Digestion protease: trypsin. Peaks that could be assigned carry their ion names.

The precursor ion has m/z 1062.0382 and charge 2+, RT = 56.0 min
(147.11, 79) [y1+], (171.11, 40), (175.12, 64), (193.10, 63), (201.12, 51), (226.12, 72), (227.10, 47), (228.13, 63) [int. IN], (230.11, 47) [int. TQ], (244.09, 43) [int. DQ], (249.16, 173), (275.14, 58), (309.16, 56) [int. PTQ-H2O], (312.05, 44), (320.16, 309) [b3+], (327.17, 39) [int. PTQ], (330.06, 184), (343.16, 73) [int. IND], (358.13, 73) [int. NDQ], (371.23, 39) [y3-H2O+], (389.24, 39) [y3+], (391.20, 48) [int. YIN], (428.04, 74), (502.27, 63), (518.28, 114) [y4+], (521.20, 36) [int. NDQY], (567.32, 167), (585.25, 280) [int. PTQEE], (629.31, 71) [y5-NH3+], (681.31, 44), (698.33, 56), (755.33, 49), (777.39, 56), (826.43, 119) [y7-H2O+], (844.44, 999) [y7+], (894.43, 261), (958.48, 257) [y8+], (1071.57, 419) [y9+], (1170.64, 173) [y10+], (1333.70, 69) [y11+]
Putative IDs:
1) VGYINDQYVLNPTQEELK - 99%
Calculated mass: 2122.0582 Da
Backbone bonds with an ion: 9 of 17
Stretches of unproven order: V1-Y3, I4-Q7, P12-Q14, E16-L17